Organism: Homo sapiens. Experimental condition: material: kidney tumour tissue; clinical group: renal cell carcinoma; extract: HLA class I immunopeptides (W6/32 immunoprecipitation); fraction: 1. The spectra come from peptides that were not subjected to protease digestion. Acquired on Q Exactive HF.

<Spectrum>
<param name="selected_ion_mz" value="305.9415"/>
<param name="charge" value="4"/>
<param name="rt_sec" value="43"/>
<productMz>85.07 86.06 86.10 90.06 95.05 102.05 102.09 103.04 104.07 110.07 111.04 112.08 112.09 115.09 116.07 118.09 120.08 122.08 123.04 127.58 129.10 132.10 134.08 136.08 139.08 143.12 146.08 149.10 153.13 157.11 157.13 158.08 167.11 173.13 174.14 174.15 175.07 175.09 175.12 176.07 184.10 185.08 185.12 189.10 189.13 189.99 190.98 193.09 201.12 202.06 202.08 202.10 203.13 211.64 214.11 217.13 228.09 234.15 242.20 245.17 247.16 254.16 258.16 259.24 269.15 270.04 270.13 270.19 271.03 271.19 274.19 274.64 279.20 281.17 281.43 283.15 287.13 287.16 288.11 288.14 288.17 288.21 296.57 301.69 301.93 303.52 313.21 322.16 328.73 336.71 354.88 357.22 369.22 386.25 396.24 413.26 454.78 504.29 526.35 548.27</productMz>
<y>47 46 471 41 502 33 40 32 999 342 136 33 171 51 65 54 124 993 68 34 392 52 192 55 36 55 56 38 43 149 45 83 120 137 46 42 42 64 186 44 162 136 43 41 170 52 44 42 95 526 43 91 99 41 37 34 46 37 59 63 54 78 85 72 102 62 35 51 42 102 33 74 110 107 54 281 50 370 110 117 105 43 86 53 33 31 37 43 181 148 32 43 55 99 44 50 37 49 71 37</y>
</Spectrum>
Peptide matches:
  RRHDLLRRV (confidence 99%)
PTMs: none
Molecular formula: C51H93N23O12
Mass error: -0.4 ppm
Explained intensity: 21%
Backbone bonds with an ion: 6 of 8
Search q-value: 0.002
Protein: FAS-associated death domain protein (FADD, Q13158)
Species: Homo sapiens
Measured neutral mass: 1219.737 Da
What each peak is:
m/z 86.10: L/I immonium
m/z 110.07: H immonium
m/z 112.09: R-17 immonium
m/z 118.09: y1
m/z 157.11: b2^2
m/z 189.10: b4^3
m/z 217.13: b3-17^2
m/z 274.19: y2
m/z 274.64: b4-17^2
m/z 283.15: b4^2
m/z 301.69: precursor-17^4
m/z 301.93: precursor-17^4+i
m/z 303.52: y7^3
m/z 313.21: b2
m/z 328.73: y5^2
m/z 386.25: y6^2
m/z 396.24: b6^2
m/z 413.26: y3-17
m/z 454.78: y7^2
m/z 526.35: y4-17
m/z 548.27: b4-17